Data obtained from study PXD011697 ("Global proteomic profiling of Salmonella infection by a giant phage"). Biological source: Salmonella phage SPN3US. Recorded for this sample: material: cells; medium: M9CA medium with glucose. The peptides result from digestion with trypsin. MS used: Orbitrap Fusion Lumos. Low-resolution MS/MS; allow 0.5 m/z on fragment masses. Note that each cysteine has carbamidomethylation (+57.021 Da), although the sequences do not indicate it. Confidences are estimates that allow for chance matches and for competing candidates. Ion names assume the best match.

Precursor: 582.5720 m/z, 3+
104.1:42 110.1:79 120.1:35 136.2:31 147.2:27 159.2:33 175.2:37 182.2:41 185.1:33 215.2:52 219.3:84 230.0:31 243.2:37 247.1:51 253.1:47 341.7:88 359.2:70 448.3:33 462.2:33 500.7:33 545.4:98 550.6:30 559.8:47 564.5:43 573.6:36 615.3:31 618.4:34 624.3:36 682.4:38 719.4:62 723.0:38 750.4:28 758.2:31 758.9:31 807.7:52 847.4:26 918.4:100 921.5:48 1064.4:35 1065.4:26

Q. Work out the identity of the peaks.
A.
175.2,y1 +R
359.2,y3 +SP
545.4,y4 +W
682.4,y5 +H
559.8,y9++
624.3,y10++ +E
750.4,y12++ +DH
807.7,y13++ +D
247.1,b2 +MD
1064.4,b9
550.6,y9-H2O++
104.1,imm M
110.1,imm H
136.2,imm Y
159.2,imm W
1065.4,b9 M+1

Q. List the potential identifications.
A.
1. MDDHETYGDHWSPR | 99%

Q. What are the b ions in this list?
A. b2 and b9.

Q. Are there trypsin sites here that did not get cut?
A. Missed cleavages: none.

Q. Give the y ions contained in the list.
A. y1, y3, y4, y5, y9, y10, y12 and y13.